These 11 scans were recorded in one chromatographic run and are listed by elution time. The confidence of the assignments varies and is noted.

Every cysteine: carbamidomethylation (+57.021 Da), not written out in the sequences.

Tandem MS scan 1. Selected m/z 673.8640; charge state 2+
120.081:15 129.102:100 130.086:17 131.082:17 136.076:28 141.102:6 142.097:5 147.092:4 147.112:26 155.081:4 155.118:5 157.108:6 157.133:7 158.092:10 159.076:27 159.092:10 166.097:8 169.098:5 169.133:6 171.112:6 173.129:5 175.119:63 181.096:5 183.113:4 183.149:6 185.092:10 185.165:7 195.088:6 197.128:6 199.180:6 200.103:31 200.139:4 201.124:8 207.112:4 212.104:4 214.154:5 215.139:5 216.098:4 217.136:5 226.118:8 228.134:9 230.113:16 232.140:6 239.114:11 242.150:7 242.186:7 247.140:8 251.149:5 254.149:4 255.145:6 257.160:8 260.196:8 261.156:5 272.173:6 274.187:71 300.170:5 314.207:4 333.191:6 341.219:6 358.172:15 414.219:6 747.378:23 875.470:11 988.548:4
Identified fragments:
274.187 y2+
175.119 y1+
159.076 b2+
747.378 y6+
131.082 a2+
230.113 b3+
358.172 b4+
120.081 imm(F)
875.470 y7+
158.092 y1-NH3+
257.160 y2-NH3+
157.108 y1-H2O+
988.548 y8+
212.104 b3-H2O+
ID: SAAQIKPFNDVR picked at isotope +1
P(correct): 0.99

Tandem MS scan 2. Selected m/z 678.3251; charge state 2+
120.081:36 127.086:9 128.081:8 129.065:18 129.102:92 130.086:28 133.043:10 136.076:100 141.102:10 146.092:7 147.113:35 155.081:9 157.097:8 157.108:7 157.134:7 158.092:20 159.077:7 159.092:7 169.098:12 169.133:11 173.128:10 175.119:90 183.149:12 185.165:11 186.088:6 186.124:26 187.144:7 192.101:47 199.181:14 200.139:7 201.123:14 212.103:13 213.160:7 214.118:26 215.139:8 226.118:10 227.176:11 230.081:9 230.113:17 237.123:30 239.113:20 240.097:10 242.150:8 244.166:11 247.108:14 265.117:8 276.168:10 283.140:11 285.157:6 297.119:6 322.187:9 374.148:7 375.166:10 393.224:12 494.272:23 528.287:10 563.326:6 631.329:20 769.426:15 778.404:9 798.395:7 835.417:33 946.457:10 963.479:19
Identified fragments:
136.076 imm(Y)
175.119 y1+
120.081 imm(F)
835.417 y7+
237.123 a2+
494.272 y4+
158.092 y1-NH3+
631.329 y5+
963.479 y8+
247.108 b2-H2O+
393.224 y3+
375.166 b3-H2O+
946.457 y8-NH3+
778.404 y6+
322.187 y2+
265.117 b2+
157.108 y1-H2O+
ID: YTQQGFHTAFR
P(correct): 0.75
Lower-ranked matches: anything else - 0.25

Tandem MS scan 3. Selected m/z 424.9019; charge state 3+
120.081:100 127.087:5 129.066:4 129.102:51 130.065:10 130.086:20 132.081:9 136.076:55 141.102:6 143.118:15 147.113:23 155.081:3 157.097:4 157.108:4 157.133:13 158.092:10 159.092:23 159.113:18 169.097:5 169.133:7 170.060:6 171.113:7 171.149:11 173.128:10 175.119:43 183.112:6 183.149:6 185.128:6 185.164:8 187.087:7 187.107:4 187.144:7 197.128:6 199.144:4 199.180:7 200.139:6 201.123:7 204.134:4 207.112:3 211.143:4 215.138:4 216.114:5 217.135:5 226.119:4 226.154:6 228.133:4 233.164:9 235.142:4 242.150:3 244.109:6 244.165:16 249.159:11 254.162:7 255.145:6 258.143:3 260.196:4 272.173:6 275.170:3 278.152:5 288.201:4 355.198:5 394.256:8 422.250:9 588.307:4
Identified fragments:
120.081 imm(F)
129.102 y1-H2O+
147.113 y1+
130.086 y1-NH3+
244.165 y2+
422.250 b4+
394.256 a4+
254.162 b2+
226.154 y2-H2O+
355.198 y3-H2O+
187.107 y3++
ID: RPPAFDTLEPK picked at isotope +2
P(correct): 0.98

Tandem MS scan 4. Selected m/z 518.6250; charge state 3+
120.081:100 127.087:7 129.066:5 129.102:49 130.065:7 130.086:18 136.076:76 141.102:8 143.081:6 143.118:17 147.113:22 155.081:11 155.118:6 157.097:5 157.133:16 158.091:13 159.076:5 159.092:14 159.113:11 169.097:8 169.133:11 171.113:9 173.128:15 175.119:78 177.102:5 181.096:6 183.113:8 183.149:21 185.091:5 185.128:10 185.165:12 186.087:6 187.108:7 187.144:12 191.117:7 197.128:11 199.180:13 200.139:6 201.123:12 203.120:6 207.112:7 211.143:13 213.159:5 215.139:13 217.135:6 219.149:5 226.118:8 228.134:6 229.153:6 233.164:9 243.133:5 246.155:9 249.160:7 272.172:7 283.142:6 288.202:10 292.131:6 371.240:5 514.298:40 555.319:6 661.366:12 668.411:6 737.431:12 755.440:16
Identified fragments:
120.081 b2-NH3++
175.119 y1+
514.298 y4+
755.440 b7+
158.091 y1-NH3+
661.366 y5+
737.431 b7-H2O+
555.319 b5+
668.411 b6+
ID: VRVEALSHFPIER picked at isotope +1
P(correct): 0.99

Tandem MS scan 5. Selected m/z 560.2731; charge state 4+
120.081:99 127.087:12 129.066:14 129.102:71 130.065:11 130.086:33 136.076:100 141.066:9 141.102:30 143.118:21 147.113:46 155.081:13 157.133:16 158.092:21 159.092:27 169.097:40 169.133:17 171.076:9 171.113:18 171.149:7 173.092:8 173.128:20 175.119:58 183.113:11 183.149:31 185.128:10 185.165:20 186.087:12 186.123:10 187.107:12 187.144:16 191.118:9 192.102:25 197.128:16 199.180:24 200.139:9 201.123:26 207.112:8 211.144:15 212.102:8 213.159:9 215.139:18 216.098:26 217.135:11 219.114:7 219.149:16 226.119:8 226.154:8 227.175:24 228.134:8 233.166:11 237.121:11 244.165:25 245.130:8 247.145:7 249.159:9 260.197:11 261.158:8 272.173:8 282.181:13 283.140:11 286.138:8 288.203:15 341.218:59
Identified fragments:
129.102 y1-H2O+
147.113 y1+
130.086 y1-NH3+
159.092 imm(W)
158.092 a2+
187.144 y3++
186.087 b2+
260.197 y2+
ID: NATSHGMHGLSSTPGQWDLLK picked at isotope +1
P(correct): 0.30
Lower-ranked matches: anything else - 0.70

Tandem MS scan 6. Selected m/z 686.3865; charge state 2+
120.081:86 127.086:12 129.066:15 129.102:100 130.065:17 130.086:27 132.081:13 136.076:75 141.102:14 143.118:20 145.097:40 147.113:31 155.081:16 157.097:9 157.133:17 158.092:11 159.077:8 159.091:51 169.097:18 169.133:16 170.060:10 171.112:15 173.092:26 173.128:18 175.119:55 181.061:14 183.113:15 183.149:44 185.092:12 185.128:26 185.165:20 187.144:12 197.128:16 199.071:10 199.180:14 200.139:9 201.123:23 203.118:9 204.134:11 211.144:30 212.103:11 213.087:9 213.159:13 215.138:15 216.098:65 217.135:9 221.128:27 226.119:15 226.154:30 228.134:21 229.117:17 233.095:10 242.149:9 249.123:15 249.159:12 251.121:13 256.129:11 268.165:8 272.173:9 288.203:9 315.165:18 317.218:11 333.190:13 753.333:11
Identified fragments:
129.102 y1-H2O+
216.098 b2+
147.113 y1+
130.086 y1-NH3+
315.165 b3+
204.134 y2+
317.218 y3+
199.071 b2-NH3+
ID: SQVINLAAAADLGK picked at isotope +1
P(correct): 0.30
Lower-ranked matches: anything else - 0.70

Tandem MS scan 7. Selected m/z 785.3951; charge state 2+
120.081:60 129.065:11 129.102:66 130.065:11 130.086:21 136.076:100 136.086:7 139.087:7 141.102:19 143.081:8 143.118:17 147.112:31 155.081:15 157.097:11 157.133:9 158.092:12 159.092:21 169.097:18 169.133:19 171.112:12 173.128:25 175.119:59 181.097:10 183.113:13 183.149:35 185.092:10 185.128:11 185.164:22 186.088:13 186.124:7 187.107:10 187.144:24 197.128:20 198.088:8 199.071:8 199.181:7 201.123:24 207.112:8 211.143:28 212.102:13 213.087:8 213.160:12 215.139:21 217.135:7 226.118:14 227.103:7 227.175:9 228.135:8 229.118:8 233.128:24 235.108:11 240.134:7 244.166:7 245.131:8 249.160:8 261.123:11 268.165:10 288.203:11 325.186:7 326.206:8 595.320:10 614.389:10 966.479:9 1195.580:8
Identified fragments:
136.076 imm(Y)
175.119 y1+
183.149 a2+
211.143 b2+
159.092 imm(W)
158.092 y1-NH3+
288.203 y2+
966.479 y8+
1195.580 y10+
ID: LPYTQSGQWGYLR picked at isotope +1
P(correct): 0.55
Lower-ranked matches: anything else - 0.45

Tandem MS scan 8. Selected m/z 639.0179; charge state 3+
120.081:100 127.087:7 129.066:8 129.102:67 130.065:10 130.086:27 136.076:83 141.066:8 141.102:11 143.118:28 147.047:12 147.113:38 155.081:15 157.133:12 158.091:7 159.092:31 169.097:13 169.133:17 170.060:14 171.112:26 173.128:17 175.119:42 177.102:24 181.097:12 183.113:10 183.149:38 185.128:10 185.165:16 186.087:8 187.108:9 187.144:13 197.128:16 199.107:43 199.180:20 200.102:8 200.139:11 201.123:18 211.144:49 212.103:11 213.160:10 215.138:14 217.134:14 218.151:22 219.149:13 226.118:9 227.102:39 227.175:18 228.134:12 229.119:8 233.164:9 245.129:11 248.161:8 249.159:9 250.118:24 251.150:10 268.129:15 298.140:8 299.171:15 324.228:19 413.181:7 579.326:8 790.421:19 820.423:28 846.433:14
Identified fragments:
129.102 y1-H2O+
147.113 y1+
820.423 y7+
130.086 y1-NH3+
299.171 b3+
248.161 y2+
200.102 b2+
579.326 b7-H2O+
ID: QAVLGAGLPTSVPCTTLTK picked at isotope +1
P(correct): 0.60
Lower-ranked matches: anything else - 0.40

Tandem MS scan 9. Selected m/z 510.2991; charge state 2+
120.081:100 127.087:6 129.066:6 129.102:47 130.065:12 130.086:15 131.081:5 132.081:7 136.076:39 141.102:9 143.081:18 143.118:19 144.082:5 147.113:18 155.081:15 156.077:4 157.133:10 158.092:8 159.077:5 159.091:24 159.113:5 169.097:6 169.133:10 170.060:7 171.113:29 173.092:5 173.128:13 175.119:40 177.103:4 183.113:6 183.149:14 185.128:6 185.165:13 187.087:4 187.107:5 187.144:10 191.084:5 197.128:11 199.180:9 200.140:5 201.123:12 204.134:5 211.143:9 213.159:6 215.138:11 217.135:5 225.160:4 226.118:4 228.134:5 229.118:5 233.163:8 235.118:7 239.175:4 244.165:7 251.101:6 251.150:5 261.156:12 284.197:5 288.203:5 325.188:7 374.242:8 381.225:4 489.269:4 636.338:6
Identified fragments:
120.081 imm(F)
129.102 y1-H2O+
171.113 b2+
143.118 a2+
147.113 y1+
130.086 y1-NH3+
261.156 y3+
374.242 y4+
636.338 y6+
187.107 y2-NH3+
204.134 y2+
228.134 internal-IGG
284.197 b3+
489.269 y5+
ID: IGLVFDIGGK picked at isotope +1
P(correct): 0.99

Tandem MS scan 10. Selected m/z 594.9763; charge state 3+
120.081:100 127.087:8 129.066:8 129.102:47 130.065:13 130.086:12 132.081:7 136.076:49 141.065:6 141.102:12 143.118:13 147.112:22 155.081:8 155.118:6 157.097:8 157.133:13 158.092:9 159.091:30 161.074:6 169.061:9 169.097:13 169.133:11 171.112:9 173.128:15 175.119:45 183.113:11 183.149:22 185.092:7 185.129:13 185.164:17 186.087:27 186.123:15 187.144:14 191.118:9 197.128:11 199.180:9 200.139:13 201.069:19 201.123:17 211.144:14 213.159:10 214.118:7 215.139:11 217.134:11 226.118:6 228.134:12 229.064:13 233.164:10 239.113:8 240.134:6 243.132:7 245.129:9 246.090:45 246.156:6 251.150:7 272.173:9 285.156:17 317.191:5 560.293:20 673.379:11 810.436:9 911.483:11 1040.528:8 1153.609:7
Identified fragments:
175.119 y1+
246.090 b2+
159.091 imm(W)
560.293 y5+
285.156 internal-VGQ
229.064 b2-NH3+
911.483 y8+
673.379 y6+
810.436 y7+
158.092 y1-NH3+
1040.528 y9+
1153.609 y10+
246.156 y2+
317.191 y3+
ID: MNVGQVLETHLGWAAR picked at isotope +1
P(correct): 0.99

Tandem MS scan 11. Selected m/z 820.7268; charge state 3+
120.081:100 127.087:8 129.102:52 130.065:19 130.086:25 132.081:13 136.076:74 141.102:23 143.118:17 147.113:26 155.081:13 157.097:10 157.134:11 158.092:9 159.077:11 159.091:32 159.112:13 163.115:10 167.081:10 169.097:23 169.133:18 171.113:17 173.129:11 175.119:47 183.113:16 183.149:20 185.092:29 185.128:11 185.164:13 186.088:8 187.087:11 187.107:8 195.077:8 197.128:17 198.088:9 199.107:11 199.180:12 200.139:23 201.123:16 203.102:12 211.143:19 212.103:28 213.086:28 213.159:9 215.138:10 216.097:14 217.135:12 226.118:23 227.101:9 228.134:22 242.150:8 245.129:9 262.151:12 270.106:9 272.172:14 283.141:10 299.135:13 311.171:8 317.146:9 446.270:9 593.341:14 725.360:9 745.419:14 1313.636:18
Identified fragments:
120.081 imm(F)
136.076 imm(Y)
175.119 y1+
159.091 imm(W)
185.092 b2-H2O+
228.134 internal-IGG
1313.636 y11+
593.341 y5+
299.135 b3-H2O+
203.102 b2+
262.151 y2+
446.270 y4+
158.092 y1-NH3+
317.146 b3+
270.106 internal-PGD
ID: TTNIGGLNPDYPGDQWHFAISR picked at isotope +1
P(correct): 0.70
Lower-ranked matches: TTNIGGLN(deam)PDYPGDQWHFAISR - 0.20
Deamidation and a 13C precursor both add about 1 Da.

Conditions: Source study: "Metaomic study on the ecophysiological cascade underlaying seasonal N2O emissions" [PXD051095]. Long-term metaproteomics, resolved with metagenomes, was combined with ex situ kinetic tests to study the ecophysiology of a nitrous oxide (N2O)-emitting wastewater treatment plant community across seasons. The aim was to find the environmental and operational triggers of nitrification imbalance that lead to N2O emissions. Runs are activated sludge biomass samples collected over time. Sample conditions: organism: wastewater treatment plant microbial community; extract: total protein, tryptic peptides. The peptides result from digestion with trypsin. Setup: Q Exactive Plus, HCD.